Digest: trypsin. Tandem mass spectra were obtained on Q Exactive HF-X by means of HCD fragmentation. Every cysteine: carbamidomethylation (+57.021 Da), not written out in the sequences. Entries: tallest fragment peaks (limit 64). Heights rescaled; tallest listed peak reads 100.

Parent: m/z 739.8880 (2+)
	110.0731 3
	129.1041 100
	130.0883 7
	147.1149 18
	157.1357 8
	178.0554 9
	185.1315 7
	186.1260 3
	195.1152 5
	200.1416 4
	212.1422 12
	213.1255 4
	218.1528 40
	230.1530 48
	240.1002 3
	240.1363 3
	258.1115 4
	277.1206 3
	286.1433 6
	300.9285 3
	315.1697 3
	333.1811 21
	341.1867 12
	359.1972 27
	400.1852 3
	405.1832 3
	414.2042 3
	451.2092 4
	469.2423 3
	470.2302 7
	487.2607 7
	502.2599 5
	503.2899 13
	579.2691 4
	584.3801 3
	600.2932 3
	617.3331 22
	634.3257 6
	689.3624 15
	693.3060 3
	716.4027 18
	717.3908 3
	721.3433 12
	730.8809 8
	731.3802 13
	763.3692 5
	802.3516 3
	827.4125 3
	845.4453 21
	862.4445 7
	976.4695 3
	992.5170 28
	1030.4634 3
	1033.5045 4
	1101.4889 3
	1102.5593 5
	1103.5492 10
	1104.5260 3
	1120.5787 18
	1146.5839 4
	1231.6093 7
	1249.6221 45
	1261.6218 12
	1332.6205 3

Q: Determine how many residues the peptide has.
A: Residue count: 13.

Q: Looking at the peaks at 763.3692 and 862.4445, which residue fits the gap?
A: The match is valine (V): gap 99.0753, residue mass 99.0684.

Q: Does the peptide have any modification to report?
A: No, none to report.

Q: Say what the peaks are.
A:
- 147.1149: y1
- 218.1528: y2
- 333.1811: y3
- 503.2899: y5
- 617.3331: y6
- 716.4027: y7
- 845.4453: y8
- 992.5170: y9
- 1120.5787: y10
- 1249.6221: y11
- 689.3624: y12 2+
- 230.1530: b2
- 359.1972: b3
- 487.2607: b4
- 634.3257: b5
- 763.3692: b6
- 862.4445: b7
- 1033.5045: b9
- 1146.5839: b10
- 1261.6218: b11
- 129.1041: y1-H2O
- 130.0883: y1-NH3
- 200.1416: y2-H2O
- 315.1697: y3-H2O
- 1102.5593: y10-H2O
- 1103.5492: y10-NH3
- 1231.6093: y11-H2O
- 212.1422: b2-H2O
- 213.1255: b2-NH3
- 341.1867: b3-H2O
- 469.2423: b4-H2O
- 470.2302: b4-NH3
- 730.8809: p-H2O 2+
- 731.3802: p-NH3 2+
- 240.1002: int EQ-H2O
- 258.1115: int EQ
- 277.1206: int FE
- 286.1433: int GID
- 400.1852: int EVNG
- 405.1832: int EQF

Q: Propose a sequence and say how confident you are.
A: TKEQFEVNGIDAK
Confidence in the match: firm, 99%

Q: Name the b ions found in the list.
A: b2, b3, b4, b5, b6, b7, b9, b10 and b11.

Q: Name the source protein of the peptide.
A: Class I SAM-dependent rRNA methyltransferase (CKN69_12865, A0A2R8A2A3, Carnobacterium divergens), residues 255 to 267.

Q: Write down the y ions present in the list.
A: y1, y2, y3, y5, y6, y7, y8, y9, y10, y11 and y12.